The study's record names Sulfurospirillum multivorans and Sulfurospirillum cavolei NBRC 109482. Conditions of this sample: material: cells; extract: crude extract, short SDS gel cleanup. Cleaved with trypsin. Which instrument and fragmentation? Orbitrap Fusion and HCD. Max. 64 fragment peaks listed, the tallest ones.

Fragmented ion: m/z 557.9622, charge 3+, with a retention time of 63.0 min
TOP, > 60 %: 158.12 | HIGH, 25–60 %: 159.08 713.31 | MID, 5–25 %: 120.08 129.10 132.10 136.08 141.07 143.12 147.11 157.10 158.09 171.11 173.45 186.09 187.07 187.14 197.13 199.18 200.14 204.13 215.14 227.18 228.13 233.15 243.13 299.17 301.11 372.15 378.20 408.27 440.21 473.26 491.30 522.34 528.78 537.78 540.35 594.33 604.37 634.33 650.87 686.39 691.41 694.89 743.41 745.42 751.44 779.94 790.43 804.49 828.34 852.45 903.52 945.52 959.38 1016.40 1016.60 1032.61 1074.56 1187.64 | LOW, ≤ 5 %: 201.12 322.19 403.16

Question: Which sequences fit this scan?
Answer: {"DANALLEGHFLLSSGK": "99%"}

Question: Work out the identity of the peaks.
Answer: [(159.08, "a2"), (594.33, "y11^2+"), (187.07, "b2"), (650.87, "y12^2+"), (129.10, "y1-18"), (751.44, "y7"), (301.11, "b3"), (686.39, "y13^2+"), (1074.56, "y10"), (945.52, "y9"), (537.78, "y10^2+"), (378.20, "y4"), (147.11, "y1"), (473.26, "y9^2+"), (604.37, "y6"), (299.17, "internal NAL"), (372.15, "b4"), (743.41, "y14^2+"), (1187.64, "y11"), (204.13, "y2"), (528.78, "y10-18^2+"), (120.08, "imm. F")]

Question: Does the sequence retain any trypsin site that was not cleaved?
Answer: No missed cleavages.

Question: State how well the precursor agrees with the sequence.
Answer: The theoretical m/z is 557.9615, which gives an error of +1.2 ppm.